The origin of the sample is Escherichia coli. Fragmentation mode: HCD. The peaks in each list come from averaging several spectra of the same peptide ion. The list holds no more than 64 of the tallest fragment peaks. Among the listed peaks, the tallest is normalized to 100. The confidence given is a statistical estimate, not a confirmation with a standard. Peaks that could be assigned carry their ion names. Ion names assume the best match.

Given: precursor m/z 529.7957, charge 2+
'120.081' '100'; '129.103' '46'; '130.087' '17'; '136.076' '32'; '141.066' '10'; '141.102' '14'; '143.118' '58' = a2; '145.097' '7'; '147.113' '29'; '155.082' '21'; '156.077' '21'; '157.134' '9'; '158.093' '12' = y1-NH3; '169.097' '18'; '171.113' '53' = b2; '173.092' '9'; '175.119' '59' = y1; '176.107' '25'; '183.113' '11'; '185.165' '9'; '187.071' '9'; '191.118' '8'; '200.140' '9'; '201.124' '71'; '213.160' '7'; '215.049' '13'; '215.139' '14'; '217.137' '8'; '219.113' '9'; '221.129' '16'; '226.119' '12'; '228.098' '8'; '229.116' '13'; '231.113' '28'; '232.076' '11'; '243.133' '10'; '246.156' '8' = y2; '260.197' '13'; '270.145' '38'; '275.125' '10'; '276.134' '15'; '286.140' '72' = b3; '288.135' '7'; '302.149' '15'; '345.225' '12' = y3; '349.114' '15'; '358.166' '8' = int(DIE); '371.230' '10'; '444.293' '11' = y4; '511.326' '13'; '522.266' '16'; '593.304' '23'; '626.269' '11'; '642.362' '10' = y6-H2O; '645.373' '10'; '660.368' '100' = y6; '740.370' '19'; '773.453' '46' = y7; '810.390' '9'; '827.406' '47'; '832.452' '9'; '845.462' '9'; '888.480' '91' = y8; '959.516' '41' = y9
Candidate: VADIESVVAR (confidence 0.99)
Monoisotopic mass: 1057.5768 Da; Intensity explained: 39%; Bonds covered: 8 of 9; Source protein: ATP-dependent Clp protease ATP-binding subunit ClpA (clpA, P0ABH9); Location: 423-432; Organism: Escherichia coli